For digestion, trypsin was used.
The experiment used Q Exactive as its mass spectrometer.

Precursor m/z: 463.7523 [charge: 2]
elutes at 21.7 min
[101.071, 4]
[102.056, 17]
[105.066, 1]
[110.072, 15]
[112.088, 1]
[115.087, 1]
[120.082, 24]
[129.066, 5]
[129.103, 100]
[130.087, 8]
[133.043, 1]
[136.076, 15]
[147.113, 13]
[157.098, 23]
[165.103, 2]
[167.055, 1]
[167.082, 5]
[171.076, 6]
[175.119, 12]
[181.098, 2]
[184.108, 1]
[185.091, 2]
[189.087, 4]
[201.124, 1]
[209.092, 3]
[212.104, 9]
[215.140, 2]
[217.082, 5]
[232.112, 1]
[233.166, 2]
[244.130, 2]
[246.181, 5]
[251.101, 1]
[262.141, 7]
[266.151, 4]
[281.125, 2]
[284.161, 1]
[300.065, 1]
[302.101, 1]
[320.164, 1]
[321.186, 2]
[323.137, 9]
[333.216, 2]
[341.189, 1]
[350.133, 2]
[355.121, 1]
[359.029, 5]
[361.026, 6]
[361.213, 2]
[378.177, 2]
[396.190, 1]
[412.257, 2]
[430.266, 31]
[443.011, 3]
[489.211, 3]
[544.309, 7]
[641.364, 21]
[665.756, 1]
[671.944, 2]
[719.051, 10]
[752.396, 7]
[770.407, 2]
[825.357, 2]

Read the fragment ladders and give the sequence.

The precursor sits at m/z 463.7523 with charge 2+, so the neutral mass is 925.490 Da.

Here is the y series, read from the C-terminus and starting from water plus a proton (19.018):
y1 147.113: +128.095 = K
y2 246.181: +99.068 = V
y3 333.216: +87.035 = S
y4 430.266: +97.050 = P
y5 544.309: +114.043 = N
y6 641.364: +97.055 = P
y7 770.407: +129.043 = E
MH+ - last y ion: 156.09 = a gap, perhaps R, or G + V

So far the sequence reads [156.09 Da]EPNPSVK, with masses in place of the unread parts.

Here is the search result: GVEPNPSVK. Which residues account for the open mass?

- GV: calculated 156.090, observed 156.09
Calculated mass 925.487 Da; observed 925.490 Da.

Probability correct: 0.99
Identified fragments:
129.10	a2
430.27	y4
157.10	b2
641.36	y6
102.06	immonium E
147.11	y1
212.10	internal-PN
130.09	y1-NH3
752.40	y7-H2O
544.31	y5
167.08	internal-PS-H2O
246.18	y2
266.15	internal-PSV-H2O
333.22	y3
412.26	y4-H2O
770.41	y7
185.09	internal-PS
321.19	y6²⁺
284.16	internal-PSV
396.19	internal-PNPS
184.11	internal-PN-CO